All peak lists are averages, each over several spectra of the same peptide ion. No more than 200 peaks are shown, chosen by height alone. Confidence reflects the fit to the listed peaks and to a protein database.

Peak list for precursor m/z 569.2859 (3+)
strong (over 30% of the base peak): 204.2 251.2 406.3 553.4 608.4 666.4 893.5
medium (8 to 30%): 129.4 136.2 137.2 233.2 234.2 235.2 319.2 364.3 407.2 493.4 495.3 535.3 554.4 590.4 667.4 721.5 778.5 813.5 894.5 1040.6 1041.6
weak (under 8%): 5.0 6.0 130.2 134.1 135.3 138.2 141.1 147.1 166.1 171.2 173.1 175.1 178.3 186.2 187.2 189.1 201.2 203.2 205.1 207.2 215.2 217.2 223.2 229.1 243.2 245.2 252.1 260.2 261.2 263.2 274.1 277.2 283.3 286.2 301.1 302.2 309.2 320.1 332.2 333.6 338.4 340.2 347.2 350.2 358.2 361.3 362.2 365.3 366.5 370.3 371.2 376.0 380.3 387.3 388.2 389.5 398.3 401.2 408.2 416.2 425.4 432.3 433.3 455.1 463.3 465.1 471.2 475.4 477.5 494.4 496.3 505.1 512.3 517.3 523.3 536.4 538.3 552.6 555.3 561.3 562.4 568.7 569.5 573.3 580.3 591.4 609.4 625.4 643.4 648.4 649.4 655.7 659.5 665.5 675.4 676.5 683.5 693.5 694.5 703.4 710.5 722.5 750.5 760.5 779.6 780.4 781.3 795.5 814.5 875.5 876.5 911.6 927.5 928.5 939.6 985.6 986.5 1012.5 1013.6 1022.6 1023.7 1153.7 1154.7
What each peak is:
* 553.4 = y5
* 893.5 = b8
* 666.4 = y6
* 204.2 = y2
* 608.4 = b5
* 406.3 = y4
* 251.2 = b2
* 1040.6 = b9
* 319.2 = y3
* 721.5 = b6
* 364.3 = b3
* 554.4 = y5 iso1
* 233.2 = b2-H2O
* 894.5 = b8 iso1
* 813.5 = y7
* 778.5 = b7
* 535.3 = y5-H2O
* 590.4 = b5-H2O
* 493.4 = y9++ or b4
* 667.4 = y6 iso1
* 1041.6 = b9 iso1
* 609.4 = b5 iso1
* 186.2 = y2-H2O
* 722.5 = b6 iso1
* 985.6 = y9
* 928.5 = y8
* 780.4 = b14++
* 223.2 = a2
* 1022.6 = b9-H2O
* 703.4 = b6-H2O
* 875.5 = b8-H2O
* 814.5 = y7 iso1
* 779.6 = b7 iso1
* 648.4 = y6-H2O
* 1153.7 = b10
* 365.3 = b3 iso1
* 1023.7 = b9-H2O iso1
* 591.4 = b5-H2O iso1
* 1154.7 = b10 iso1
* 986.5 = y9 iso1
* 876.5 = b8-H2O iso1
Top hit: LHLEDLGDFLFSDGK
Est. probability: 0.99
PTMs: none | Formula: C78H116N18O25 | Share of listed intensity explained: 64% | Stretches of unproven order: L1-H2, E4-D5

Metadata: Sampled organism(s): Zea mays. The spectra were recorded with HCD fragmentation. Fragment tolerance: 0.5 m/z.